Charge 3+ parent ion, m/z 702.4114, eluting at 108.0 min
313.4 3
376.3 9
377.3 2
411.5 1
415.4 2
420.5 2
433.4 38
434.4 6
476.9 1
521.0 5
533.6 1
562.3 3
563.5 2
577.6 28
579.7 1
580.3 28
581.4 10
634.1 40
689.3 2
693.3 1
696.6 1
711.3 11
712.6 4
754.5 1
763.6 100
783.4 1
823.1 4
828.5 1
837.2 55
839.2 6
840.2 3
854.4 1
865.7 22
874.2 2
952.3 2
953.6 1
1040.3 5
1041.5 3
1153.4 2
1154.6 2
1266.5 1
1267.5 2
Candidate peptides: {"[TMT6plex]-VLNLNAGEILQMFGK[TMT6plex]": "confident"}
Modifications: a TMT 6/10/11-plex tag on the N-terminus and a TMT 6/10/11-plex tag on K15
Chemical formula: C90[13C]8H163N21[15N]2O25S
Error: +0.2 ppm
Bonds covered: 7 of 14
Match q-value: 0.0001
Species: Mus musculus
Measured neutral mass: 2104.212 Da
Residues the ladder does not order: V1-E8
Marked peaks: 376.3 y1, 377.3 y1 M+1, 415.4 y2-H2O, 433.4 y2, 434.4 y2 M+1, 521.0 b8²⁺, 562.3 y3-H2O, 577.6 b9²⁺, 580.3 y3, 581.4 y3 M+1, 634.1 b10²⁺, 711.3 y4, 763.6 b12²⁺, 837.2 b13²⁺, 839.2 y5, 840.2 y5 M+1, 865.7 b14²⁺, 1040.3 b8, 1041.5 b8 M+1, 1153.4 b9

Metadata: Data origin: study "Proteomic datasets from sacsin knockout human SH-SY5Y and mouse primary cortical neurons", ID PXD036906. The sample under study is from Mus musculus. The enzyme used for digestion was trypsin. Spectra were acquired by CID fragmentation. MS2 resolution: low (0.5 m/z tolerance).